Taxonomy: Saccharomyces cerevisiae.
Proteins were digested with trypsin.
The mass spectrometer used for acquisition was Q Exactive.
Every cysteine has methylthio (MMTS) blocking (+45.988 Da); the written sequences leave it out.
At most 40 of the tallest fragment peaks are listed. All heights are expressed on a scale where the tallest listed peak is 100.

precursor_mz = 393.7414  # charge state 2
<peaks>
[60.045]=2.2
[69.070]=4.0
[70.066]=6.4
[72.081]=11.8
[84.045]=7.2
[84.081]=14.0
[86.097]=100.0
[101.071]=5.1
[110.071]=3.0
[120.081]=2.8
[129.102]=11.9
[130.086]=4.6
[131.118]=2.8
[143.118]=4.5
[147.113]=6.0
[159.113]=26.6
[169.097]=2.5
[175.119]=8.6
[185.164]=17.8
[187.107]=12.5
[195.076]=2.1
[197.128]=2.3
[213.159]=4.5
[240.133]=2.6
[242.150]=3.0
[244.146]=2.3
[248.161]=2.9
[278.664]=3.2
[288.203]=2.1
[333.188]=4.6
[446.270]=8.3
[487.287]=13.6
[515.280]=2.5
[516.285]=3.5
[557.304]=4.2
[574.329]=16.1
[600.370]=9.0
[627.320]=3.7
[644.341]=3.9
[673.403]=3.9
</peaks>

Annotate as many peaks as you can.
147.113 y1, 248.161 y2, 487.287 y5, 244.146 y5(2+), 600.370 y6, 187.107 b2, 129.102 y1-H2O, 130.086 y1-NH3, 169.097 b2-H2O, 60.045 a1, 159.113 a2, 185.164 internal-VL-CO, 213.159 internal-VL, 240.133 internal-PAA, 70.066 Imm-P, 72.081 Imm-V, 84.081 Imm-K-NH3, 86.097 Imm-L/I

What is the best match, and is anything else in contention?
SVLPAATK
Probability: 0.90
Other candidates: none close